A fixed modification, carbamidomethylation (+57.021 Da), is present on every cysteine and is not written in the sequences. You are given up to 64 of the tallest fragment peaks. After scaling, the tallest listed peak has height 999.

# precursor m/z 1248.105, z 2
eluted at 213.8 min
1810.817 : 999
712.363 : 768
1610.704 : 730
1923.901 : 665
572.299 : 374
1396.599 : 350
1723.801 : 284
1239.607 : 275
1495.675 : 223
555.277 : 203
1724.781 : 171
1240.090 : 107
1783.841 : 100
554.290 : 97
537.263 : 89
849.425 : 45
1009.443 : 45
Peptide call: STLGNVLSIDVCNLCHPFYTGK 90%
Modifications: only the fixed ones
Molecular formula: C109H171N29O34S2
Calculated monoisotopic mass: 2494.1985 Da
Backbone bonds with an ion: 9 of 21
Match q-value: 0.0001
Stretches of unproven order: S1-V6, C12-L14, P17-K22
Fragment annotation:
- b6-H2O, 554.290
- b6-NH3, 555.277
- b6, 572.299
- y6, 712.363
- y7, 849.425
- y8, 1009.443
- y11, 1396.599
- y12, 1495.675
- y13, 1610.704
- y14, 1723.801
- b16, 1783.841
- y15, 1810.817
- y16, 1923.901

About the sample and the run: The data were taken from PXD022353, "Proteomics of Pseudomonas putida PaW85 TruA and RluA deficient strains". Biological source: Pseudomonas putida KT2440. Sample details: strain: PaW85 (KT2440 isogenic); material: whole cells; genotype: truA deletion; medium: M9 glucose + casamino acids; time: mid-log phase. Digest: trypsin. Recorded on LTQ Orbitrap XL.